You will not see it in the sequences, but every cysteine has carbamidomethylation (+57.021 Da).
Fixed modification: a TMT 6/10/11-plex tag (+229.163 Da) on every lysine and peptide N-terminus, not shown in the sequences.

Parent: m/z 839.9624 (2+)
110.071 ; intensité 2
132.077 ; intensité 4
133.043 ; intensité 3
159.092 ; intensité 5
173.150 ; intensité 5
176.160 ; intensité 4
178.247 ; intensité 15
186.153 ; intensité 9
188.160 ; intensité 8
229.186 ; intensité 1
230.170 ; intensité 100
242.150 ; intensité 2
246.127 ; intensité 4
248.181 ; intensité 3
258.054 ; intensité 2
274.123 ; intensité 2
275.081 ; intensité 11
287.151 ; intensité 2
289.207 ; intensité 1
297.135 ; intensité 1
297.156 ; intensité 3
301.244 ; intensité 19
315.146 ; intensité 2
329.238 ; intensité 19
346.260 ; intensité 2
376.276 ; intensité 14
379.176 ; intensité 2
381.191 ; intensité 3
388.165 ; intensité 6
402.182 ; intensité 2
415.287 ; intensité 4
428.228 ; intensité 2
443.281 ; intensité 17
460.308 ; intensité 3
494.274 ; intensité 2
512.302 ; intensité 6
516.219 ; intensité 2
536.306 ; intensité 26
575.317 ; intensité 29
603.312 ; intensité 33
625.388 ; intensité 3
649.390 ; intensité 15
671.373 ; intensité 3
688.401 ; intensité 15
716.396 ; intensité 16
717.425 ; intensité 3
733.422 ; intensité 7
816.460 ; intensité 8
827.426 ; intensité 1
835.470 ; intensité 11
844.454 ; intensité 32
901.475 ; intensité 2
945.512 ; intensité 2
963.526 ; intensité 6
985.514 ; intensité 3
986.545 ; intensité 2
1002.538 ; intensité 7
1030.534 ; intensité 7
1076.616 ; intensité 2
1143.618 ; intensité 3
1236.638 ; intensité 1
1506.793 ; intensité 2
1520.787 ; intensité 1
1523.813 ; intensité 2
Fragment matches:
ion	m/z
immonium C(cam)	133.043
immonium W	159.092
tag ion	230.170
int. IQ	242.150
int. CI-28	246.127
int. CI	274.123
int. NC	275.081
int. QW-28	287.151
a1	301.244
int. QW	315.146
b1	329.238
y1	376.276
int. NCI	388.165
int. CIQ	402.182
a2	415.287
int. IQW	428.228
b2	443.281
int. NCIQ	516.219
y2	536.306
a3	575.317
b3	603.312
y3	649.390
a4	688.401
b4	716.396
a5	816.460
b5-17	827.426
y4	835.470
b5	844.454
y5	963.526
a6	1002.538
b6	1030.534
y6	1076.616
b7	1143.618
y7	1236.638
Putative IDs:
1. VNCIQWICK [firm, 99%]
Modified residues: only the fixed ones
Monoisotopic mass: 1677.9100 Da
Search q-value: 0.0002
Protein: Elongator complex protein 2 (ELP2, Q6IA86)
Order taken from the database: none

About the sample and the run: The biological material was derived from Homo sapiens. Experimental condition: material: secretome (cell culture supernatant). Protease used: trypsin. Measurements were performed with Q Exactive as the instrument.